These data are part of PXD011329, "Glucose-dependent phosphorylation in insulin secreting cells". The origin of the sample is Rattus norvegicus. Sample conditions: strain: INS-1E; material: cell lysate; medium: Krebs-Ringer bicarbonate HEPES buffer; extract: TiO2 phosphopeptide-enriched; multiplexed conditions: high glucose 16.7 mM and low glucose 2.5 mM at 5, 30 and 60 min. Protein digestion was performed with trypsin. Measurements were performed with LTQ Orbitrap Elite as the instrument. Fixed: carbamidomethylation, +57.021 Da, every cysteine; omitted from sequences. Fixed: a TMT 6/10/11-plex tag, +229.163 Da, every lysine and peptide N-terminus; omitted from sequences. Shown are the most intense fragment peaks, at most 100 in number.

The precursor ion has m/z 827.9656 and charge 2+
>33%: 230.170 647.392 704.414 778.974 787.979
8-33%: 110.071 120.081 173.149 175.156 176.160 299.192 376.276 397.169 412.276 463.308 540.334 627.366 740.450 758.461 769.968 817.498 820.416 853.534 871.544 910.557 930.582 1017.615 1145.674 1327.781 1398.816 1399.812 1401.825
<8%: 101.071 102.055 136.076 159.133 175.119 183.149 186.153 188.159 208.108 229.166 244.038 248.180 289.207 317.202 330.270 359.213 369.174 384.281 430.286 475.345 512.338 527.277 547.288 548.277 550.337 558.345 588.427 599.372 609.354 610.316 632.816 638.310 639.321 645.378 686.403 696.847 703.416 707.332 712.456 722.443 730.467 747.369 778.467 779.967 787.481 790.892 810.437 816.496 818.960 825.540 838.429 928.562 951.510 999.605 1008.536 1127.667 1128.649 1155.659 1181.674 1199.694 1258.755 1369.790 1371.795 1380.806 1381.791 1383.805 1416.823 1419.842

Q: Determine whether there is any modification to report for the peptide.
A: Yes. Present: phosphorylation on S1.

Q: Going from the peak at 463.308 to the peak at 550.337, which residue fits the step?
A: The difference is 87.029, which corresponds to serine (S), residue mass 87.032.

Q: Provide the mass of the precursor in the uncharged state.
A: 1653.917 Da, the result of (m/z minus 1.00728) times 2.

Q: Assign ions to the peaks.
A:
  101.071 imm Q
  230.170 intact tag
  369.174 a(1)
  376.276 y(1)
  397.169 b(1)
  412.276 b(2)-98
  463.308 y(2)
  540.334 b(3)-98
  550.337 y(3)
  610.316 a(3)
  627.366 b(4)-98
  638.310 b(3)
  647.392 y(4)
  686.403 y(5)-18
  704.414 y(5)
  707.332 b(4)-18
  740.450 b(5)-98
  778.974 precursor-98^2+
  810.437 a(5)
  817.498 y(6)
  818.960 precursor-18^2+
  820.416 b(5)-18
  838.429 b(5)
  853.534 b(6)-98
  910.557 b(7)-98
  930.582 y(7)
  951.510 b(6)
  999.605 y(8)-18
  1008.536 b(7)
  1017.615 y(8)
  1127.667 y(9)-18
  1128.649 y(9)-17
  1145.674 y(9)
  1181.674 b(10)-98
  1258.755 y(10)

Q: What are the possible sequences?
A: S[Phospho]LQSLLGPSSK
Chance of being right: 0.99
Other possibilities: none in contention

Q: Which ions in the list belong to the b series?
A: b1, b3, b5, b6 and b7.

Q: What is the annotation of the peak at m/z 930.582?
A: The ion at m/z 930.582 is y(7), corresponding to the last 7 residues (LLGPSSK), charge 1+.